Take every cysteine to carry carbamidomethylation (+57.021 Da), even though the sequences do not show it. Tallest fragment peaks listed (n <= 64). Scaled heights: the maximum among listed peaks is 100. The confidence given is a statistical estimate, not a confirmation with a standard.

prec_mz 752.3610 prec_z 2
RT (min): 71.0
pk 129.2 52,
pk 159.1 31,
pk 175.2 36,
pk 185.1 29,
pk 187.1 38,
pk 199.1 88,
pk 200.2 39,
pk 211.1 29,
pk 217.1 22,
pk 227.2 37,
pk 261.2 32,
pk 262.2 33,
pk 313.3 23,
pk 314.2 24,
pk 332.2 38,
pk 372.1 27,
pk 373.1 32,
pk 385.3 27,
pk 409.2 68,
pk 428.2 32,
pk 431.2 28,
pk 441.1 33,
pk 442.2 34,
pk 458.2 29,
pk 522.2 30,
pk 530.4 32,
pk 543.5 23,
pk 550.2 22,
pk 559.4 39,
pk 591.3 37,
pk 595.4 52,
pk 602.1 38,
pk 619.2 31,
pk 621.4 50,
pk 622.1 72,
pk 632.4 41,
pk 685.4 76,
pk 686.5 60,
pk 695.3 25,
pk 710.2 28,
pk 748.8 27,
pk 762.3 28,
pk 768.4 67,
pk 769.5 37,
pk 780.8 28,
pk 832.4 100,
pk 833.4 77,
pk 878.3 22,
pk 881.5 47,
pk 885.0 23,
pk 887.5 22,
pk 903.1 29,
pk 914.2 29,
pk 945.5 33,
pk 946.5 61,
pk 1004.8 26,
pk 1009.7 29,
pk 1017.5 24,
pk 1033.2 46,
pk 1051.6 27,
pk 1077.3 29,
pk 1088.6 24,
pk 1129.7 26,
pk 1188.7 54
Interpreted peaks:
| m/z | ion |
|---|---|
| 175.2 | y1 +R |
| 262.2 | y2 +S |
| 409.2 | y3 +M[Oxidation] |
| 522.2 | y4 +L |
| 685.4 | y5 +Y |
| 832.4 | y6 +F |
| 945.5 | y7 +L |
| 1188.7 | y9 +DQ |
| 187.1 | b2 +VS |
| 431.2 | b4 +ED |
| 559.4 | b5 +Q |
| 159.1 | a2 |
Candidate: VSEDQLFYLM[Oxidation]SR
P(correct): 99%
Modifications: oxidation on M10; Molecular formula: C66H102N16O22S; Explained intensity: 23%; Bonds covered: 10 of 11; Protein: FeS assembly protein SufB (sufB, A0QWZ9); Protein positions: 422-433; Species: Mycolicibacterium smegmatis; Precursor neutral mass: 1502.707 Da

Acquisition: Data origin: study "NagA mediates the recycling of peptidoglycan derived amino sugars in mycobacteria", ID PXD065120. Organism(s): Mycolicibacterium smegmatis. Sample conditions: material: whole cells; medium: Middlebrook 7H9; time: mid-exponential phase (OD600 0.8); genotype: wild type. The peptides come from proteins digested with trypsin. Instrument: Orbitrap Fusion. Fragment tolerance: 0.5 m/z.